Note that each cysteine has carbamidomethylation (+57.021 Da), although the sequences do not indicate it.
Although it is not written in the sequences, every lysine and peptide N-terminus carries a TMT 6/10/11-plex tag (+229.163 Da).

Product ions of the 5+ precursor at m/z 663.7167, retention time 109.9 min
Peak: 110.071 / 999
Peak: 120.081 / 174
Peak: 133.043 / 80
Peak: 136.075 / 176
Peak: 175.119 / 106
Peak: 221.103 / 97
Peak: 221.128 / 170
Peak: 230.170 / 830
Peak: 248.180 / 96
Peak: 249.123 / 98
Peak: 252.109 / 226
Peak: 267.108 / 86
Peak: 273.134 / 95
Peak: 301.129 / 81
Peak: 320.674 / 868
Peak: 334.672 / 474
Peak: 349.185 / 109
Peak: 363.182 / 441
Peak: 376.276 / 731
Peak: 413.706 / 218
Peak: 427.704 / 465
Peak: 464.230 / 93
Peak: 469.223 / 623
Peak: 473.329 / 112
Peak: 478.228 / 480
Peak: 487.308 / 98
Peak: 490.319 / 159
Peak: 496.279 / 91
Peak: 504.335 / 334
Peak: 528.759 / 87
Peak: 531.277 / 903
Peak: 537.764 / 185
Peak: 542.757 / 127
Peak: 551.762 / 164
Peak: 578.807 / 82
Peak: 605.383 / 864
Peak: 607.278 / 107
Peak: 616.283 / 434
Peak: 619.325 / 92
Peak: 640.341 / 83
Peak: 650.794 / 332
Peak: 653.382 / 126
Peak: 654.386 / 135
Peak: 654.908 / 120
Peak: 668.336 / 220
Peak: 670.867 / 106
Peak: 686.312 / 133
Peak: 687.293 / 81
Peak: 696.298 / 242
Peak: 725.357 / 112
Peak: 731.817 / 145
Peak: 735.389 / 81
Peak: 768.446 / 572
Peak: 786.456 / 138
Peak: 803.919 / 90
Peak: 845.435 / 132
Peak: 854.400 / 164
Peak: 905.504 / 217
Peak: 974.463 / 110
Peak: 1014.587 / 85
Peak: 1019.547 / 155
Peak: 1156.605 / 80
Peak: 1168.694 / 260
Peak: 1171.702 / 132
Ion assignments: 376.28: y1, 504.34: y2, 605.38: y3, 768.45: y4, 905.50: y5, 1019.55: y6, 1156.61: y7, 578.81: y7^2, 670.87: y9^2, 735.39: y10^2, 803.92: y11^2, 531.28: b2, 668.34: b3, 334.67: b3^2, 725.36: b4, 363.18: b4^2, 854.40: b5, 427.70: b5^2, 478.23: b6^2, 551.76: b7^2, 616.28: b8^2, 696.30: b9^2, 731.82: b10^2, 487.31: y2-NH3, 469.22: b6-H2O^2, 542.76: b7-H2O^2, 607.28: b8-H2O^2, 687.29: b9-H2O^2, 640.34: a3, 221.13: internal TF-CO, 249.12: internal TF, 252.11: internal HN, 267.11: internal HE, 273.13: internal HY-CO, 301.13: internal HY, 110.07: imm H, 120.08: imm F, 133.04: imm C(cam), 136.08: imm Y, 230.17: intact tag
Suggested sequence: WDHGETFECAVM(+15.99)HEALHNHYTQK, 99%
Mods: oxidation on M12
Formula: C140[13C]8H214N38[15N]2O43S2
Matched intensity: 74%
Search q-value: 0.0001
Measured neutral mass: 3313.547 Da

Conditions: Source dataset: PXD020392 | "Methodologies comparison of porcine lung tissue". Sample: Sus scrofa domesticus. The study compares lung proteomes of control pigs and pigs that breathed hydrogen sulfide, using this as a test case for MS2, SPS-MS3 and real-time-search MS3 acquisition of TMT-labelled peptides. All conditions are pooled in one TMT 11-plex, so each run holds a mix of control and H2S samples and differs only in acquisition method. Sample details: material: lung tissue; tmt mix: control and hydrogen sulfide inhalation lung samples; fraction: fraction 4. Digest: trypsin. The instrument in this experiment was Orbitrap Fusion Lumos; ions were fragmented by HCD.